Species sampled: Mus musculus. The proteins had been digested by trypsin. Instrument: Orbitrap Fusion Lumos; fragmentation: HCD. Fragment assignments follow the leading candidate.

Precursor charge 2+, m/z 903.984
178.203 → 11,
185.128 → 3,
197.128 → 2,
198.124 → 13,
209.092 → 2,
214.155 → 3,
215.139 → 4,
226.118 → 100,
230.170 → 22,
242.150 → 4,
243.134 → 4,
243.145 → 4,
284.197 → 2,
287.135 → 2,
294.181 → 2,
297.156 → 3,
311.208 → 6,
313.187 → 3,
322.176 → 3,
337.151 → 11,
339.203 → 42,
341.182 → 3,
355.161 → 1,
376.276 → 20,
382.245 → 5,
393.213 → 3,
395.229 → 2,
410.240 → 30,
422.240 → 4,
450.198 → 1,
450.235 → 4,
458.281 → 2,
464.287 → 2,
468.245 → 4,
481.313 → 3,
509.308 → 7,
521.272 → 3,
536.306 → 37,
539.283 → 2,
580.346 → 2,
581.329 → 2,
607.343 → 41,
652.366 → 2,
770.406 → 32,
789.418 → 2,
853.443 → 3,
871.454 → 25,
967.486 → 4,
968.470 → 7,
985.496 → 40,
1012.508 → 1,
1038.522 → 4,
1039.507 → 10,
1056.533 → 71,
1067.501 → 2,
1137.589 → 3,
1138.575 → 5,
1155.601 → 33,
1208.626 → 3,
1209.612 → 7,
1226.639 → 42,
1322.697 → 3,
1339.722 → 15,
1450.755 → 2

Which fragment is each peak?
| m/z | ion |
|---|---|
| 226.118 | PQ internal |
| 1056.533 | y7 |
| 339.203 | PQI internal |
| 1226.639 | y9 |
| 607.343 | y3 |
| 985.496 | y6 |
| 536.306 | y2 |
| 1155.601 | y8 |
| 770.406 | y4 |
| 410.240 | PQIA internal |
| 871.454 | y5 |
| 230.170 | tag ion |
| 376.276 | y1 |
| 1339.722 | y10 |
| 198.124 | PQ-CO internal |
| 337.151 | EPQ-H2O internal |
| 1039.507 | y7-NH3 |
| 968.470 | y6-NH3 |
| 1209.612 | y9-NH3 |
| 509.308 | PQIAV internal |
| 1138.575 | y8-NH3 |
| 243.134 | b2 |
| 1038.522 | y7-H2O |
| 215.139 | a2 |
| 242.150 | QI internal |
| 450.235 | b4-H2O |
| 967.486 | y6-H2O |
| 468.245 | b4 |
| 853.443 | y5-H2O |
| 313.187 | QIA internal |
| 214.155 | QI-CO internal |
| 1208.626 | y9-H2O |
| 322.176 | b3-H2O |
| 1137.589 | y8-H2O |
| 1322.697 | y10-NH3 |
| 185.128 | IA internal |
| 652.366 | b6 |
| 287.135 | ANT internal |
| 580.346 | PQIAVA internal |
| 284.197 | IAV internal |
| 581.329 | b5 |
| 1450.755 | y11-NH3 |
| 450.198 | ANTY internal |
| 355.161 | EPQ internal |

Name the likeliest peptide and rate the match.
LEPQIAVANTYAC[Carbamidomethyl]K[TMT6plex] (secure)

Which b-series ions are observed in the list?
b2, b4, b5 and b6.

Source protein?
Perilipin-2 (Plin2, P43883), residues 72 to 85.